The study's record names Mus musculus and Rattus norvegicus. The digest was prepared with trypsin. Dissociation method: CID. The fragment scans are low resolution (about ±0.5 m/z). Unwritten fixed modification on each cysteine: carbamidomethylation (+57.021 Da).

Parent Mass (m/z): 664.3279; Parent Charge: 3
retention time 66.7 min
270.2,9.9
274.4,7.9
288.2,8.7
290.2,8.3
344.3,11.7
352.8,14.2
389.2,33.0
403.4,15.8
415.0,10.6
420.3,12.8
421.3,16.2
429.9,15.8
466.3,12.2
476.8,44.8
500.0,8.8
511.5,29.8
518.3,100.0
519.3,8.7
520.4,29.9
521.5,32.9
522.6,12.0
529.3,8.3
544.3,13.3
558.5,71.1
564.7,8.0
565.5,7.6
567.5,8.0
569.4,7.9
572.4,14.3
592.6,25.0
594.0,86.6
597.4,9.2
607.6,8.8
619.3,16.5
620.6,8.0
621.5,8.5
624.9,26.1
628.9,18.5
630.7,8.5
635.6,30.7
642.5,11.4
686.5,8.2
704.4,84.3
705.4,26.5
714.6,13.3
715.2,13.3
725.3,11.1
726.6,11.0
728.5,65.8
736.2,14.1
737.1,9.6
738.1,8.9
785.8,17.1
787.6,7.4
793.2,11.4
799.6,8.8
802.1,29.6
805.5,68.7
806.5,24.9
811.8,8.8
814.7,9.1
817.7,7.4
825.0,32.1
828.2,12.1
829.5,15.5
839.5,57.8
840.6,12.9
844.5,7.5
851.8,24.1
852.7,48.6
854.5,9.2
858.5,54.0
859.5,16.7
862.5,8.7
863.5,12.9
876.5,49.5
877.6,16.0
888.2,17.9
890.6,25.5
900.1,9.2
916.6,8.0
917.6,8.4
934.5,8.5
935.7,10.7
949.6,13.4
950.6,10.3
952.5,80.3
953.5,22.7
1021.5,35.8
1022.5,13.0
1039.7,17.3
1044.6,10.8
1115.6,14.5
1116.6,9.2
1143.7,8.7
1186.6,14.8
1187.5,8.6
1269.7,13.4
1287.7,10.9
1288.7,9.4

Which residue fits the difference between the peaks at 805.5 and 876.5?
It works out to 71.0, which fits alanine (A) (residue mass 71.0).

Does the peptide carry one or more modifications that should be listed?
None to report.

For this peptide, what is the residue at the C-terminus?
Residue: arginine (R).

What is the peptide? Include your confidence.
TPAPVQMNLYATWEVDR
Reliability: 99%

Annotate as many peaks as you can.
270.2,b3+
290.2,y2+
389.2,y3+
403.4,y6++
420.3,b8++
466.3,b5+
476.8,b9++
518.3,y4+
519.3,y4+ isotope
520.4,y8++
558.5,b10++
594.0,b11++
635.6,b12-H2O++
704.4,y5+
705.4,y5+ isotope
725.3,b7+
728.5,b13-H2O++
787.6,y6-H2O+
802.1,b14++
805.5,y6+
806.5,y6+ isotope
839.5,b8+
840.6,b8+ isotope
858.5,y7-H2O+
876.5,y7+
877.6,y7+ isotope
934.5,b9-H2O+
952.5,b9+
953.5,b9+ isotope
1115.6,b10+
1116.6,b10+ isotope
1186.6,b11+
1187.5,b11+ isotope
1269.7,b12-H2O+
1287.7,b12+
1288.7,b12+ isotope

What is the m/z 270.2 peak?
The identity of the m/z 270.2 peak is b3+: the first 3 residues (TPA), charge 1+.

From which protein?
Phosphofurin acidic cluster sorting protein 1 (Pacs1, Q8K212, Mus musculus), residues 93 to 109 (shared; other genes: 1).